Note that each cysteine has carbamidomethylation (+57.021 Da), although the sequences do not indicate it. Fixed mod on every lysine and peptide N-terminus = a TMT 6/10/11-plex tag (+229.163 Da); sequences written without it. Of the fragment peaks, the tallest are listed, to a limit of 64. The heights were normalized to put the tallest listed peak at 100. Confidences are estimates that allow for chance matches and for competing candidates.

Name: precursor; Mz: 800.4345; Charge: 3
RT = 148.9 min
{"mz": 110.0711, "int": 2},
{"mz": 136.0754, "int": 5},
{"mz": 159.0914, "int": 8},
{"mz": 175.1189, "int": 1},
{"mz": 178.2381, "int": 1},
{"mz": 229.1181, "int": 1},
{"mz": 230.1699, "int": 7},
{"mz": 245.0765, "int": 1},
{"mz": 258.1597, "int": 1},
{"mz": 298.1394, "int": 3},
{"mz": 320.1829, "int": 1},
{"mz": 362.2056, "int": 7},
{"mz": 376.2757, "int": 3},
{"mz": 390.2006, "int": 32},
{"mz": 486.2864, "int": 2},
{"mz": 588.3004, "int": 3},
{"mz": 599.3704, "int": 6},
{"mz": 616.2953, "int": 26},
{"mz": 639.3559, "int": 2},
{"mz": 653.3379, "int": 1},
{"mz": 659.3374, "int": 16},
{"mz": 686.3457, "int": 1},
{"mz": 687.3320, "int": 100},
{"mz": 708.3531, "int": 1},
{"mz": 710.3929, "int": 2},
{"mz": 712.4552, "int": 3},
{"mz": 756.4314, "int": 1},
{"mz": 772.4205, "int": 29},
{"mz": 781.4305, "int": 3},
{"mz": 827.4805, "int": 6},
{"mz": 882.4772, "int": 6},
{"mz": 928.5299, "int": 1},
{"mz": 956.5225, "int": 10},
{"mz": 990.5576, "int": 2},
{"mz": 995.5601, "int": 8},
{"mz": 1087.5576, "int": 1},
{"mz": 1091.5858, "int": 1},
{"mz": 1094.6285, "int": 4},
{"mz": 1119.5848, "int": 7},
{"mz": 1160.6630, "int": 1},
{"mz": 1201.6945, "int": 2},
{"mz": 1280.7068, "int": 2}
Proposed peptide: AGGALIDEYWVLTAAHVVER [99%]
PTMs: only the fixed ones
Elemental formula: C107[13C]4H172N27[15N]O31
Monoisotopic mass: 2398.2848 Da
Taxon: Felis catus
Peak identities:
110.0711 → imm(H)
136.0754 → imm(Y)
159.0914 → imm(W)
175.1189 → y1
230.1699 → tag ion
320.1829 → y5^2
486.2864 → b4
599.3704 → b5
639.3559 → y5
710.3929 → y6
712.4552 → b6
781.4305 → y7
827.4805 → b7
882.4772 → y8
928.5299 → a8
956.5225 → b8
995.5601 → y9
1091.5858 → a9
1094.6285 → y10
1119.5848 → b9
1280.7068 → y11

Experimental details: The material is from Felis catus. The sample: material: kidney medulla. Enzymatic digestion was performed using trypsin. The data come from Orbitrap Fusion Lumos.